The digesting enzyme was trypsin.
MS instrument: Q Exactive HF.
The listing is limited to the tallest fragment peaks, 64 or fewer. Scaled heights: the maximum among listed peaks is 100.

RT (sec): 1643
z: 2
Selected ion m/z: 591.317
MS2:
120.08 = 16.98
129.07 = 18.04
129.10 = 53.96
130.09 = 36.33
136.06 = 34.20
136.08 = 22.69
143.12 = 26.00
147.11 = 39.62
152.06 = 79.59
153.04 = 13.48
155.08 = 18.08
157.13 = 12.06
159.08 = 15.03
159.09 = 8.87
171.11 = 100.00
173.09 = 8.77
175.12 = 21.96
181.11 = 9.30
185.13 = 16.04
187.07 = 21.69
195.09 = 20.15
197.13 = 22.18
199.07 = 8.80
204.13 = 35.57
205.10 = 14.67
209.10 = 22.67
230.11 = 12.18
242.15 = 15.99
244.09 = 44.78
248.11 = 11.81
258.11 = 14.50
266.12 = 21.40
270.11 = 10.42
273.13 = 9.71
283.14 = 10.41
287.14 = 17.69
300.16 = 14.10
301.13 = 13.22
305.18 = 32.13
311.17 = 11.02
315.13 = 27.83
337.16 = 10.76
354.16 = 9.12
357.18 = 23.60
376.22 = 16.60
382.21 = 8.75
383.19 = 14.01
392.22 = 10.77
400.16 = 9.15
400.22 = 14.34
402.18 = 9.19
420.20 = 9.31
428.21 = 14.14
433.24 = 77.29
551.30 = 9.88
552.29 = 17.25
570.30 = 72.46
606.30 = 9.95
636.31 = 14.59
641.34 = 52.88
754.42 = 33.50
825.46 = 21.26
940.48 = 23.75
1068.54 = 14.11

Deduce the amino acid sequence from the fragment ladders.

From precursor m/z 591.317 and charge 2+, the neutral mass comes to 1180.619 Da.

In the y series, reading runs from the C-terminus and begins at water plus a proton (19.018):
y1 147.11: +128.09 = K
y2 204.13: +57.02 = G
y3 305.18: +101.05 = T
y4 376.22: +71.04 = A
y5 433.24: +57.02 = G
y6 570.30: +137.06 = H
y7 641.34: +71.04 = A
y8 754.42: +113.08 = L/I
y9 825.46: +71.04 = A
y10 940.48: +115.02 = D
y? 1068.54: +128.06 = a gap that fits Q, or A + G (order open)
MH+ minus the last y ion: 113.09 = L/I

b series, read from the N-terminus, beginning at a proton (1.007):
b2 171.11: +170.10 = a gap that fits A + V, or G + L/I (order open)
b3 242.15: +71.04 = A
b4 357.18: +115.03 = D
b5 428.21: +71.03 = A

Between the cleavages of b 171.11 and y 1068.54, by the precursor mass: 57.02 = G

The match is LGADALAHGATGK (calculated mass 1180.620 Da). The steps do not tell L from I, so the letters chosen there are not shown by the ladders.

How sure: 99%
Identified fragments: 147.11 y1; 204.13 y2; 305.18 y3; 376.22 y4; 433.24 y5; 570.30 y6; 641.34 y7; 754.42 y8; 825.46 y9; 940.48 y10; 1068.54 y12; 171.11 b2; 242.15 b3; 357.18 b4; 428.21 b5; 129.10 y1-H2O; 130.09 y1-NH3; 552.29 y6-H2O; 143.12 a2; 400.22 a5; 129.07 int(GA); 155.08 int(AT-H2O); 157.13 int(AL-CO); 159.08 int(TG); 173.09 int(AT); 181.11 int(AH-CO); 185.13 int(AL); 187.07 int(AD); 195.09 int(HG); 209.10 int(AH); 230.11 int(GAT); 244.09 int(GAD); 258.11 int(ADA); 266.12 int(AHG); 287.14 int(GATG); 300.16 int(DAL); 315.13 int(GADA); 337.16 int(AHGA)